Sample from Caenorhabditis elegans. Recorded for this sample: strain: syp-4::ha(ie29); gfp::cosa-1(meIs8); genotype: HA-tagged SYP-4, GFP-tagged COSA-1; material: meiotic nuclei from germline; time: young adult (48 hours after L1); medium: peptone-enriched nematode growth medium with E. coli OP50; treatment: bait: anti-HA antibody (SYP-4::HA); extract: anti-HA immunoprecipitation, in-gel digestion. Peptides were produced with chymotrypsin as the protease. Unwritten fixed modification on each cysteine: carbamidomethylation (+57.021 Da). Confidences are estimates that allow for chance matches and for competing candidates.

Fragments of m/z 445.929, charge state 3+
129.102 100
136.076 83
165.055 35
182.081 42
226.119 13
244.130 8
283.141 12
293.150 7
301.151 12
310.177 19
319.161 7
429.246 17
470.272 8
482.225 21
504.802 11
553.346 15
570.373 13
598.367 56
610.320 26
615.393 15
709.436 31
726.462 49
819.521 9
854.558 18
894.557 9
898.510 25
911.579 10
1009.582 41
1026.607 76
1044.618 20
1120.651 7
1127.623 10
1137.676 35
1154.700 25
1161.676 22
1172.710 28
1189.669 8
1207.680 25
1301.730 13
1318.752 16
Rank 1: KLRAEKKGDKY (confidence 99%)
Mods: none; Monoisotopic mass: 1334.7670 Da; Explained intensity: 65%; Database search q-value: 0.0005; Organism: Caenorhabditis elegans; Observed mass: 1334.765 Da; Order taken from the database: L2-E5
Peak identities:
129.102 100 ?
136.076 83 imm Y
165.055 35 ?
182.081 42 y1
226.119 13 ?
244.130 8 internal-DK
283.141 12 ?
293.150 7 y2-NH3
301.151 12 internal-KGD
310.177 19 y2
319.161 7 ?
429.246 17 internal-KKGD
470.272 8 internal-LRAE
482.225 21 y4
504.802 11 b9-H2O 2+
553.346 15 ?
570.373 13 a5
598.367 56 b5
610.320 26 y5
615.393 15 ?
709.436 31 b6-NH3
726.462 49 b6
819.521 9 ?
854.558 18 b7
894.557 9 b8-NH3
898.510 25 ?
911.579 10 b8
1009.582 41 b9-NH3
1026.607 76 b9
1044.618 20 ?
1120.651 7 ?
1127.623 10 ?
1137.676 35 b10-NH3
1154.700 25 b10
1161.676 22 ?
1172.710 28 ?
1189.669 8 y10-H2O
1207.680 25 y10
1301.730 13 ?
1318.752 16 ?